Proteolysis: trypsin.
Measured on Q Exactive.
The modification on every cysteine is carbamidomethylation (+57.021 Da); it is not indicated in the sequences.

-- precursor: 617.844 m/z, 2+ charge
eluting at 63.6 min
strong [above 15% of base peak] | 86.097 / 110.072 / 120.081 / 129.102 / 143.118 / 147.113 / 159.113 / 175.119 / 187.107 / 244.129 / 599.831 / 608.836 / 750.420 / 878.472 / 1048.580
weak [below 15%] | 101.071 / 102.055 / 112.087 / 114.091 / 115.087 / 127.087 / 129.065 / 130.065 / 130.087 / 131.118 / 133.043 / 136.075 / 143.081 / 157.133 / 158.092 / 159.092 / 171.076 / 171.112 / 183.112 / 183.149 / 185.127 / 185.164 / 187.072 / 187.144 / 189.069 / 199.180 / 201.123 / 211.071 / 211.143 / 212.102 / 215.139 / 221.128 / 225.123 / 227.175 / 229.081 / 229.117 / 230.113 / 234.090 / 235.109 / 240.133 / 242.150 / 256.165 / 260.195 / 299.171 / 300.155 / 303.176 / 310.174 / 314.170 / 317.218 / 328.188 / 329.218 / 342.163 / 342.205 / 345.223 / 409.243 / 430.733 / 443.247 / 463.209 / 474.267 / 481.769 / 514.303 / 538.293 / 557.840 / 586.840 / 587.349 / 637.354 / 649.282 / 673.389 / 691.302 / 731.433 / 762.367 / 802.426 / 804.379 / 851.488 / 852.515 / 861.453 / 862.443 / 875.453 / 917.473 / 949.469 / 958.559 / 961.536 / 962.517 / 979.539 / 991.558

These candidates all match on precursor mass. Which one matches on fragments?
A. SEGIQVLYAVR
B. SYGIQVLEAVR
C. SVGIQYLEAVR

Option C.

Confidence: 99%
Peaks accounted for: Imm-L/I (86.10), Imm-Q (101.07), Imm-E (102.06), Imm-R-NH3 (112.09), Imm-Y (136.08), int. GI-CO (143.12), y1-NH3 (158.09), a2 (159.11), int. GI (171.11), y1 (175.12), b2 (187.11), int. IQ (242.15), b3 (244.13), int. GIQ (299.17), int. EAV (300.16), int. LEA (314.17), y3 (345.22), y7-H2O^2 (430.73), y4 (474.27), y5 (587.35), parent-H2O^2 (608.84), y6 (750.42), y7-NH3 (861.45), y7 (878.47), y8 (991.56), y9 (1048.58)